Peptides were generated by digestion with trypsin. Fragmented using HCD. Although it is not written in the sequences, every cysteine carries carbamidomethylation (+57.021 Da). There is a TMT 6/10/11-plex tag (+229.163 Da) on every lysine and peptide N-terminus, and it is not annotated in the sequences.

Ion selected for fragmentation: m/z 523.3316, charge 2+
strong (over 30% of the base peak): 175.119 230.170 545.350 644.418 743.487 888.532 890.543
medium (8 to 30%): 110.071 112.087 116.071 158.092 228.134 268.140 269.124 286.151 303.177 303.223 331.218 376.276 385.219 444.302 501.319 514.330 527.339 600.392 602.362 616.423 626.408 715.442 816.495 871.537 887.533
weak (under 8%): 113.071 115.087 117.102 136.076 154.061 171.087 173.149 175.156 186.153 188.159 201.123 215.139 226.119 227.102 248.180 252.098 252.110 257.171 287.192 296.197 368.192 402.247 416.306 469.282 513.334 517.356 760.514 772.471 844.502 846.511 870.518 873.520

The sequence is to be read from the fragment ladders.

The precursor has m/z 523.3316 and charge 2+, which gives a neutral mass of 1044.649 Da.

The y series goes from the C-terminus, and its starting value is water plus a proton (19.018):
y1 175.119: +156.101 = R
y2 303.177: +128.058 = Q
y3 402.247: +99.070 = V
y4 501.319: +99.072 = V
y5 602.362: +101.043 = T
y6 715.442: +113.080 = L/I
Mass difference, last y ion to MH+: 330.21 = T with the terminal +229.16

b-ion ladder, read starting at the N-terminus, from a single proton (1.007):
b1 331.218: +330.211 = T with the terminal +229.16
b2 444.302: +113.084 = L/I
b3 545.350: +101.048 = T
b4 644.418: +99.068 = V
b5 743.487: +99.069 = V
b6 871.537: +128.050 = Q
Remainder from the last b ion to MH+ minus water: 156.11 = R

The match is TITVVQR (calculated mass 1044.649 Da). The ladders do not distinguish L from I.

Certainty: 99%
Assigned peaks: 175.119 y1, 303.177 y2, 402.247 y3, 501.319 y4, 602.362 y5, 715.442 y6, 331.218 b1, 444.302 b2, 545.350 b3, 644.418 b4, 743.487 b5, 871.537 b6, 158.092 y1-17, 286.151 y2-17, 385.219 y3-17, 527.339 b3-18, 626.408 b4-18, 303.223 a1, 416.306 a2, 517.356 a3, 616.423 a4, 514.330 prec-18^2, 201.123 int. TV, 215.139 int. IT, 228.134 int. VQ, 112.087 imm. R-17, 230.170 intact tag